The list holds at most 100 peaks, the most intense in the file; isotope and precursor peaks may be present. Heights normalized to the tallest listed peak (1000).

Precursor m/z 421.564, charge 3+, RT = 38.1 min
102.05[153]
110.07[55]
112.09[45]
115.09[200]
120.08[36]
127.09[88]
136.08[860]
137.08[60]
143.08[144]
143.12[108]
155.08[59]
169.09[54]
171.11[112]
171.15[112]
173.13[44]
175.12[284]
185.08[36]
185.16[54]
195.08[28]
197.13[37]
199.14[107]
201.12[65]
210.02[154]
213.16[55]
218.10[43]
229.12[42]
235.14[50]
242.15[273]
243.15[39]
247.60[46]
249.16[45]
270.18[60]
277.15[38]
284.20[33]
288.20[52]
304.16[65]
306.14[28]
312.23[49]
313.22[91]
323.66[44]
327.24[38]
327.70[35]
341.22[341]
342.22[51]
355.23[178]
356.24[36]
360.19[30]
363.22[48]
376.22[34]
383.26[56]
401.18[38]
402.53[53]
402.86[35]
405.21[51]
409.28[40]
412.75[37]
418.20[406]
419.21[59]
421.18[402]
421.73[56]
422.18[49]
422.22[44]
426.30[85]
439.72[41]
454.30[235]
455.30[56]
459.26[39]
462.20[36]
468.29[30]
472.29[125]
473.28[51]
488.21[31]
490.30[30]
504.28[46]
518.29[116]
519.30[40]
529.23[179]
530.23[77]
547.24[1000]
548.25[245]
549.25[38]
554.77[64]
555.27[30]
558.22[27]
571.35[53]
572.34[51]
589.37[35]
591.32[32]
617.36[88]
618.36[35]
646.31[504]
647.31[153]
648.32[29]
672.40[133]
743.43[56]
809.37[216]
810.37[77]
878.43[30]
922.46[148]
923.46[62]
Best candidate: AAVVLYVENER
Estimated confidence: 99%
PTMs: none; Monoisotopic mass: 1261.6667 Da; Bonds covered: 9 of 10; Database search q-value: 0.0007; From protein: Glucose-6-phosphate 1-dehydrogenase (G6PD, P11413); Protein positions: 338-348; Species: Homo sapiens; Peptide ends: one end was not made by the enzyme; Stretches of unproven order: none
Labelled peaks: y1+ at 175.12, y2+ at 304.16, y3+ at 418.20, y4+ at 547.24, y5+ at 646.31, y5++ at 323.66, y6+ at 809.37, y7+ at 922.46, b2+ at 143.08, b3+ at 242.15, b4+ at 341.22, b5+ at 454.30, b6+ at 617.36, y3-NH3+ at 401.18, y4-H2O+ at 529.23, a2+ at 115.09, a4+ at 313.22, a5+ at 426.30, a6+ at 589.37, internal AV-CO at 143.12, internal AV at 171.11, internal VV-CO at 171.15, internal VL-CO at 185.16, internal VV at 199.14, internal VE-CO at 201.12, internal VL at 213.16, internal VE at 229.12, internal LY-CO at 249.16, internal AVV at 270.18, internal LY at 277.15, internal VVL at 312.23, internal VLY at 376.22, internal AVVL at 383.26, immonium E at 102.05, immonium R-NH3 at 112.09, immonium Y at 136.08, immonium Y M+1 at 137.08, b3+ M+1 at 243.15, b4+ M+1 at 342.22, y3+ M+1 at 419.21, b5+ M+1 at 455.30, y4+ M+1 at 548.25, y4+ M+2 at 549.25, b6+ M+1 at 618.36, y5+ M+1 at 647.31, y5+ M+2 at 648.32, y6+ M+1 at 810.37, y7+ M+1 at 923.46

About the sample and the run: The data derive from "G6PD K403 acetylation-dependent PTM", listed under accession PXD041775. The sample under study is from Homo sapiens. Sample conditions: strain: HEK293T; material: immunoprecipitated Flag-tagged G6PD (gel band); extract: anti-Flag immunoprecipitation, in-gel tryptic digest. The proteins underwent trypsin digestion. Mass spectrometer Q Exactive, fragmentation HCD.